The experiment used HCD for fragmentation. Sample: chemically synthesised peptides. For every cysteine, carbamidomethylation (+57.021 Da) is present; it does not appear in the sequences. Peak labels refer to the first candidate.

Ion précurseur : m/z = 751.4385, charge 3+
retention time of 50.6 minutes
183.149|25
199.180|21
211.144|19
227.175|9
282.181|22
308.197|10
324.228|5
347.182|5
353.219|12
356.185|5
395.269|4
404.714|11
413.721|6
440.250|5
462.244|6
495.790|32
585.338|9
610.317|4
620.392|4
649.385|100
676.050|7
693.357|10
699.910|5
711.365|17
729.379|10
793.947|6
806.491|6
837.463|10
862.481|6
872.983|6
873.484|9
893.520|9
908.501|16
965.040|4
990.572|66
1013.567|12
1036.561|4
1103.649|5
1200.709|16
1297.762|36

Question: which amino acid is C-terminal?
The residue is lysine (K).

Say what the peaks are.
649.385 is y12^2+ | 990.572 is y9 | 1297.762 is y12 | 495.790 is y9^2+ | 183.149 is LP-CO internal | 282.181 is PLA internal | 199.180 is a2 | 211.144 is LP internal | 1200.709 is y11 | 908.501 is y18^2+ | 353.219 is PLAA internal | 1013.567 is y20^2+ | 837.463 is y16^2+ | 308.197 is PPL internal | 893.520 is y8 | 227.175 is b2 | 873.484 is y17^2+ 13C | 676.050 is y20^3+ | 872.983 is y17^2+ | 793.947 is y15^2+ | 806.491 is y7 | 1103.649 is y10 | 324.228 is b3 | 699.910 is y13^2+ | 440.250 is PLAAS internal | 620.392 is y5 | 965.040 is y19^2+

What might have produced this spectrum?
LLPLAASSTTPPLPSSVVRAFK
Reliability: 0.99
Alternatives: none